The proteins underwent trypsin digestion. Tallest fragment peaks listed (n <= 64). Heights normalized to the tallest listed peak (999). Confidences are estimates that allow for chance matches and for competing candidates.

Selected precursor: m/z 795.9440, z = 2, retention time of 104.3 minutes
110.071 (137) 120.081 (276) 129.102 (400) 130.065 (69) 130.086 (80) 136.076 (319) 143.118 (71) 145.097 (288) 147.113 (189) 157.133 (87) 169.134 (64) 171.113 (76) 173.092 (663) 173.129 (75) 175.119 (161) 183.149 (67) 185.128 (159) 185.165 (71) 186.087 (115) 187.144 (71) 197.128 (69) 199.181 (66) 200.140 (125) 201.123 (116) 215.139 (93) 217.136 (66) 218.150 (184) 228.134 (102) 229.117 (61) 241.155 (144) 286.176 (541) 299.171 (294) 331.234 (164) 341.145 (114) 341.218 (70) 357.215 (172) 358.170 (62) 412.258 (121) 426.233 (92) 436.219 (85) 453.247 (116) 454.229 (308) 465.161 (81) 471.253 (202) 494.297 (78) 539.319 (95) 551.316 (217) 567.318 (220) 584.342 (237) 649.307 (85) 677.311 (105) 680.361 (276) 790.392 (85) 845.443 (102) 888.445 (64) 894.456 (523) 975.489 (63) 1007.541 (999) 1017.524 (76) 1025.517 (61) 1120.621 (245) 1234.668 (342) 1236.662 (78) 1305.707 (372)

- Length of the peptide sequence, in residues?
  15 residues in total.

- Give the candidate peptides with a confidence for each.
  TAIANILVDEGYIAK (very strong)

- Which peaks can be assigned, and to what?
  129.102 is y1-H2O | 130.086 is y1-NH3 | 136.076 is imm. Y | 145.097 is a2 | 147.113 is y1 | 157.133 is internal-AI-CO | 173.092 is b2 | 185.128 is internal-AI | 186.087 is internal-AN | 200.140 is y2-H2O | 201.123 is y2-NH3 | 218.150 is y2 | 228.134 is internal-NI | 286.176 is b3 | 299.171 is internal-IAN | 331.234 is y3 | 341.218 is internal-NIL | 357.215 is b4 | 412.258 is internal-IANI | 453.247 is b5-H2O | 454.229 is b5-NH3 | 465.161 is internal-DEGY | 471.253 is b5 | 494.297 is y4 | 551.316 is y5 | 567.318 is b6-NH3 | 584.342 is b6 | 680.361 is y6 | 894.456 is y8 | 1007.541 is y9 | 1120.621 is y10 | 1234.668 is y11 | 1305.707 is y12

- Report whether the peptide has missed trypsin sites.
  There are none.

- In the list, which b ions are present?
  b2, b3, b4, b5 and b6.

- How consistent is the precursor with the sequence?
  Referenced to the computed m/z of 795.9405, the error is +4.4 ppm.